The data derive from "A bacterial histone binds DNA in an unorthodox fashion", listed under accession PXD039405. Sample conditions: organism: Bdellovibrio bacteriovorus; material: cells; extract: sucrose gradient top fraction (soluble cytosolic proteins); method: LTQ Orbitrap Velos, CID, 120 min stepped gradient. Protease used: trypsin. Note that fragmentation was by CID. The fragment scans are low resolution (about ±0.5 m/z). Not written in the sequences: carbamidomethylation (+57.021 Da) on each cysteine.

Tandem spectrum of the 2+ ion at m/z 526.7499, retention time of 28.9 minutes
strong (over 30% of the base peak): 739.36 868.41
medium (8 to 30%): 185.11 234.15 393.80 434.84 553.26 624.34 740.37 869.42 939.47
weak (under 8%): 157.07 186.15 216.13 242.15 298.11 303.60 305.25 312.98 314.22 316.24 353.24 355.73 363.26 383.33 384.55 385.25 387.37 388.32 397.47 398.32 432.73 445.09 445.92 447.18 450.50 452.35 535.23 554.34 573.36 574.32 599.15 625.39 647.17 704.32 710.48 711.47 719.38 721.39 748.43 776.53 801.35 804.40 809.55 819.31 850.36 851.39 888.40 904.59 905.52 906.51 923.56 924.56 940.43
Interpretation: LAEDAM(ox)TASK, probability 99%
Modifications: oxidation on M6; Molecular formula: C42H73N11O18S; Monoisotopic mass: 1051.4856 Da; Intensity explained: 74%; Cleavages seen: 8 of 9; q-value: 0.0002; Source protein: Two-component response regulator (Bd2402, Q6MKI8); Position in protein: 467-476; Residues whose order the peaks leave open: M6-T7
What each peak is: a(2) (157.07) | b(2) (185.11) | y(2)-18 (216.13) | y(2) (234.15) | y(3) (305.25) | b(3) (314.22) | y(4)-18 (388.32) | y(8)^2+ (434.84) | y(5)-18 (535.23) | y(5) (553.26) | y(5) 13C (554.34) | y(6) (624.34) | y(6) 13C (625.39) | y(7)-18 (721.39) | y(7) (739.36) | y(7) 13C (740.37) | b(7) (748.43) | b(8)-18 (801.35) | b(8) (819.31) | y(8)-18 (850.36) | y(8) (868.41) | y(8) 13C (869.42) | b(9)-18 (888.40) | b(9) (906.51) | y(9) (939.47) | y(9) 13C (940.43)